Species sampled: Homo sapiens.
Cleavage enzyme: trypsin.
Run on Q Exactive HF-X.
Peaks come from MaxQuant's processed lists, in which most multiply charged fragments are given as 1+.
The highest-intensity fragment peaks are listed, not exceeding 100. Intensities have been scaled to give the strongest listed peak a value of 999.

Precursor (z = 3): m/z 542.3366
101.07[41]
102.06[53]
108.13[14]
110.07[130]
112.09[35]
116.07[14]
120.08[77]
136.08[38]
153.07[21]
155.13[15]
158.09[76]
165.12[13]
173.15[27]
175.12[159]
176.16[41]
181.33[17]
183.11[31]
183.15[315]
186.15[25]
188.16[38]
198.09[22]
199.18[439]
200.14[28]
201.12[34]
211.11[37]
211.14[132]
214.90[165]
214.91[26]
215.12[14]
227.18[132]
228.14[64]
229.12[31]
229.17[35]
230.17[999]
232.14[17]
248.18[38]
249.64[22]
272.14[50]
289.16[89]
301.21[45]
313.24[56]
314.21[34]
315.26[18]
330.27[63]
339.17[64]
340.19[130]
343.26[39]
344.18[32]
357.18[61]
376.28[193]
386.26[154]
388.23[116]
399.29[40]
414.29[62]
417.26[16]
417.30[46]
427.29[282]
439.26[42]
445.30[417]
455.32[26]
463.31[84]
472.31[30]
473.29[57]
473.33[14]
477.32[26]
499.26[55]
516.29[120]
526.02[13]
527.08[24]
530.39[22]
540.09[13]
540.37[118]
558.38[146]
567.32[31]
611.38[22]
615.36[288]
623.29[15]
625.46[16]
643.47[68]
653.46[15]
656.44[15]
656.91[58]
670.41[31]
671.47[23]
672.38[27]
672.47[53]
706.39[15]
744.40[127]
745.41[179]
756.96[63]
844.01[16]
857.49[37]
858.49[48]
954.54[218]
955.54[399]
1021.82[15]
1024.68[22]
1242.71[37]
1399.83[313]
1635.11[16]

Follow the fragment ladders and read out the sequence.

Neutral precursor mass: 1623.988 Da, from m/z 542.3366 at charge 3+.

In the y series, reading runs from the C-terminus and begins at water plus a proton (19.018):
y1 175.12: +156.10 = R
y2 232.14: +57.02 = G
y3 289.16: +57.02 = G
y4 388.23: +99.07 = V
y5 516.29: +128.06 = Q
y6 615.36: +99.07 = V
y7 744.40: +129.04 = E
y8 857.49: +113.09 = L/I
y9 954.54: +97.05 = P
Spacing between the final y ion and MH+: 670.46 = a gap (residues unknown)

From a start of one proton (1.007), the b ions read from the N-terminal end:
b2 227.18: +226.17 = possibly L/I + L/I
b3 314.21: +87.03 = S
b4 671.47: +357.26 = K(+229.16)

So far the sequence reads {226.17}SK(+229.16)PLEVQVGGR, with masses in place of the unread parts. L = Leu or Ile.

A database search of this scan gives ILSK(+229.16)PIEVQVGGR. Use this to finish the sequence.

226.17 = IL (calculated 226.168)
Calculated mass 1623.987 Da; observed 1623.988 Da.

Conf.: almost certain
Peak assignments:
101.07 → imm. Q
102.06 → imm. E
112.09 → imm. R-NH3
158.09 → y1-NH3
175.12 → y1
199.18 → a2
215.12 → y2-NH3
227.18 → b2
230.17 → cleaved tag
232.14 → y2
272.14 → y3-NH3
289.16 → y3
314.21 → b3
339.17 → int(EVQ-H2O)
340.19 → int(PIE)
357.18 → int(EVQ)
388.23 → y4
439.26 → int(PIEV)
499.26 → y5-NH3
516.29 → y5
540.37 → int(LSK(+229.16)-H2O)
558.38 → int(LSK(+229.16))
567.32 → int(PIEVQ)
615.36 → y6
643.47 → a4
653.46 → b4-H2O
671.47 → b4
744.40 → y7
857.49 → y8
954.54 → y9